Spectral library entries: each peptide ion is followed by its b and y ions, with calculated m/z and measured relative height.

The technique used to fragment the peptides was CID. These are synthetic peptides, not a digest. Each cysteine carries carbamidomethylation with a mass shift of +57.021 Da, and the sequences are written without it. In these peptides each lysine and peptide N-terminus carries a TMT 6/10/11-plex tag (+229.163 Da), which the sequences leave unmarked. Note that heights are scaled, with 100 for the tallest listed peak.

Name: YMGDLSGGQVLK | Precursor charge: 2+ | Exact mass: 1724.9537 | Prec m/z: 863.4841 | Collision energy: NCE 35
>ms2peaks
> (376.276, 39) = y1
> (393.234, 21) = b1
> (459.285, 1) = y7²⁺
> (489.360, 23) = y2
> (515.827, 10) = y8²⁺
> (524.274, 11) = b2
> (581.295, 5) = b3
> (588.428, 12) = y3
> (667.371, 2) = y11²⁺
> (696.322, 100) = b4
> (716.487, 4) = y4
> (773.508, 8) = y5
> (809.406, 18) = b5
> (830.530, 27) = y6
> (896.439, 12) = b6
> (917.562, 22) = y7
> (953.460, 6) = b7
> (1010.481, 5) = b8
> (1030.646, 70) = y8
> (1138.540, 11) = b9
> (1145.673, 6) = y9
> (1202.694, 18) = y10
> (1237.608, 21) = b10
> (1333.735, 24) = y11
> (1350.693, 22) = b11
END

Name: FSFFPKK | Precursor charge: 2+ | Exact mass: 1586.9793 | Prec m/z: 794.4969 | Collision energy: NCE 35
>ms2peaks
> (376.276, 17) = y1
> (377.239, 19) = b1
> (464.271, 20) = b2
> (489.331, 10) = y4²⁺
> (562.865, 5) = y5²⁺
> (606.863, 32) = b6²⁺
> (611.339, 38) = b3
> (733.534, 8) = y2
> (758.407, 62) = b4
> (830.586, 100) = y3
> (977.655, 40) = y4
> (1124.723, 18) = y5
> (1211.755, 40) = y6
> (1212.718, 24) = b6
END

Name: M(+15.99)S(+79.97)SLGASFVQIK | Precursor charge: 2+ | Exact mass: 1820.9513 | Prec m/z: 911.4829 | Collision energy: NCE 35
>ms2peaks
> (376.276, 11) = y1
> (377.206, 3) = b1
> (475.797, 3) = y6²⁺
> (489.360, 5) = y2
> (544.204, 3) = b2
> (617.418, 7) = y3
> (716.487, 5) = y4
> (744.320, 4) = b4
> (801.342, 3) = b5
> (863.555, 100) = y5
> (872.379, 7) = b6
> (950.587, 8) = y6
> (1021.624, 4) = y7
> (1078.646, 11) = y8
> (1191.730, 3) = y9
> (1205.547, 3) = b9
> (1278.762, 11) = y10
> (1333.606, 2) = b10
> (1445.760, 1) = y11
> (1446.690, 4) = b11
END

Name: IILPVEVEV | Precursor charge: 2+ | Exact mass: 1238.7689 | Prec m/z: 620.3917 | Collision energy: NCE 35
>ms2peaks
> (247.129, 26) = y2
> (343.254, 3) = b1
> (346.197, 12) = y3
> (456.338, 9) = b2
> (475.240, 9) = y4
> (569.422, 38) = b3
> (671.361, 18) = y6
> (765.544, 29) = b5
> (784.445, 3) = y7
> (894.586, 79) = b6
> (897.529, 3) = y8
> (993.655, 100) = b7
END

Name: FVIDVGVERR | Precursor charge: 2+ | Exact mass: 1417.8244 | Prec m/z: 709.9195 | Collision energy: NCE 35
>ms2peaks
> (331.220, 13) = y2
> (358.214, 2) = y6²⁺
> (377.239, 12) = b1
> (472.270, 11) = y8²⁺
> (476.307, 15) = b2
> (559.331, 28) = y4
> (589.391, 8) = b3
> (616.353, 5) = y5
> (622.864, 20) = b9²⁺
> (704.418, 100) = b4
> (715.421, 26) = y6
> (803.486, 5) = b5
> (830.448, 3) = y7
> (860.508, 1) = b6
> (943.532, 5) = y8
> (959.576, 3) = b7
> (1042.600, 5) = y9
> (1088.619, 27) = b8
> (1244.720, 42) = b9
END

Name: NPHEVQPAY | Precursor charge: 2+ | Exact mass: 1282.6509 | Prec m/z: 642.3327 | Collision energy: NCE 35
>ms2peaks
> (253.118, 7) = y2
> (344.213, 4) = b1
> (350.171, 57) = y3
> (354.187, 12) = b4²⁺
> (403.722, 12) = b5²⁺
> (467.751, 72) = b6²⁺
> (478.230, 8) = y4
> (516.277, 24) = b7²⁺
> (551.796, 72) = b8²⁺
> (578.325, 7) = b3
> (706.341, 2) = y6
> (707.367, 12) = b4
> (806.436, 36) = b5
> (934.494, 100) = b6
> (940.452, 3) = y8
END

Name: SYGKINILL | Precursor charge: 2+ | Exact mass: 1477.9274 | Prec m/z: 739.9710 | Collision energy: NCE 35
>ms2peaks
> (317.202, 2) = b1
> (447.776, 5) = b4²⁺
> (480.266, 1) = b2
> (504.318, 6) = b5²⁺
> (561.340, 46) = b6²⁺
> (617.882, 75) = b7²⁺
> (674.424, 100) = b8²⁺
> (894.545, 2) = b4
> (999.676, 3) = y7
> (1007.629, 1) = b5
> (1121.672, 1) = b6
> (1162.740, 3) = y8
END

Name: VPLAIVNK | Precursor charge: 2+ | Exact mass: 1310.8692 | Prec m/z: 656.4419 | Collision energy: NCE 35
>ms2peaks
> (329.239, 100) = b1
> (376.276, 10) = y1
> (426.291, 2) = b2
> (490.319, 22) = y2
> (492.326, 21) = y7²⁺
> (539.375, 6) = b3
> (589.387, 26) = y3
> (610.413, 12) = b4
> (702.471, 12) = y4
> (723.497, 8) = b5
> (773.508, 10) = y5
> (822.565, 4) = b6
> (886.592, 2) = y6
> (936.608, 1) = b7
> (983.645, 78) = y7
END

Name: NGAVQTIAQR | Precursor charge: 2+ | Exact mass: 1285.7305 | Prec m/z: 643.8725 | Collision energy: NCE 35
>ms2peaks
> (344.213, 50) = b1
> (401.235, 25) = b2
> (472.272, 50) = b3
> (487.299, 25) = y4
> (571.340, 100) = b4
> (588.346, 50) = y5
> (699.399, 50) = b5
> (716.405, 50) = y6
> (800.446, 50) = b6
> (815.473, 50) = y7
> (886.510, 50) = y8
> (913.530, 75) = b7
> (943.532, 75) = y9
> (984.568, 100) = b8
> (1112.626, 100) = b9
END

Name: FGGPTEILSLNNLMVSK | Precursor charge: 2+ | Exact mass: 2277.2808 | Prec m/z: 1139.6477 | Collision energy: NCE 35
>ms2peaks
> (376.276, 29) = y1
> (377.239, 20) = b1
> (434.260, 12) = b2
> (463.308, 54) = y2
> (491.282, 16) = b3
> (562.376, 52) = y3
> (574.339, 2) = y8²⁺
> (588.334, 5) = b4
> (617.855, 2) = y9²⁺
> (674.397, 3) = y10²⁺
> (689.382, 15) = b5
> (693.417, 45) = y4
> (730.939, 4) = y11²⁺
> (795.460, 4) = y12²⁺
> (806.501, 22) = y5
> (818.425, 100) = b6
> (845.984, 3) = y13²⁺
> (894.511, 6) = y14²⁺
> (920.544, 29) = y6
> (931.509, 82) = b7
> (951.532, 20) = y16²⁺
> (1034.587, 70) = y7
> (1044.593, 94) = b8
> (1147.671, 11) = y8
> (1234.703, 87) = y9
> (1244.709, 17) = b10
> (1347.787, 58) = y10
> (1358.752, 19) = b11
> (1460.871, 35) = y11
> (1472.795, 16) = b12
> (1585.879, 21) = b13
> (1589.913, 11) = y12
> (1690.961, 3) = y13
> (1716.919, 25) = b14
> (1788.014, 10) = y14
> (1815.988, 20) = b15
> (1845.035, 5) = y15
> (1902.057, 11) = y16
> (1903.020, 27) = b16
END

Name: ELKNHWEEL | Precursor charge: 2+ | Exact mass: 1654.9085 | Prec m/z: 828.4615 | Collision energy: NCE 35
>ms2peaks
> (359.213, 7) = b1
> (472.297, 11) = b2
> (540.832, 58) = b5²⁺
> (576.266, 1) = y4
> (633.872, 29) = b6²⁺
> (649.359, 2) = y8²⁺
> (698.393, 100) = b7²⁺
> (713.325, 5) = y5
> (762.914, 70) = b8²⁺
> (829.555, 1) = b3
> (943.598, 14) = b4
> (1080.657, 10) = b5
> (1184.626, 5) = y7
> (1297.710, 7) = y8
END

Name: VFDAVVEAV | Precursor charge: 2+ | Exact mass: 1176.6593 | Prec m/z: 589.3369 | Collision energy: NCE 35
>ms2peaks
> (189.123, 12) = y2
> (318.166, 25) = y3
> (417.234, 25) = y4
> (476.307, 25) = b2
> (516.303, 25) = y5
> (761.440, 75) = b5
> (860.508, 100) = b6
> (989.551, 75) = b7
END

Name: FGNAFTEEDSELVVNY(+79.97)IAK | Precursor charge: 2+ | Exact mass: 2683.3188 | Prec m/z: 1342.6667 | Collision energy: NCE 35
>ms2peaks
> (376.276, 7) = y1
> (447.313, 6) = y2
> (548.303, 8) = b3
> (560.397, 3) = y3
> (619.340, 6) = b4
> (722.886, 2) = y10²⁺
> (766.409, 20) = b5
> (780.400, 2) = y11²⁺
> (803.427, 8) = y4
> (844.921, 7) = y12²⁺
> (867.456, 18) = b6
> (909.442, 4) = y13²⁺
> (917.469, 29) = y5
> (959.966, 8) = y14²⁺
> (996.499, 28) = b7
> (1016.538, 44) = y6
> (1033.500, 5) = y15²⁺
> (1115.606, 32) = y7
> (1125.541, 30) = b8
> (1154.551, 21) = y18²⁺
> (1228.690, 43) = y8
> (1240.568, 100) = b9
> (1327.600, 13) = b10
> (1357.733, 4) = y9
> (1444.765, 62) = y10
> (1456.643, 16) = b11
> (1559.792, 14) = y11
> (1569.727, 24) = b12
> (1668.795, 25) = b13
> (1688.835, 3) = y12
> (1767.864, 15) = b14
> (1817.877, 7) = y13
> (1881.907, 4) = b15
> (1918.925, 8) = y14
END

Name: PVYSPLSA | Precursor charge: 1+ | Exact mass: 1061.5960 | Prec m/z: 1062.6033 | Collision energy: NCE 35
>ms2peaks
> (387.224, 1) = y4
> (426.291, 28) = b2
> (589.355, 55) = b3
> (676.387, 100) = b4
> (773.440, 3) = b5
> (886.524, 40) = b6
> (973.556, 57) = b7
END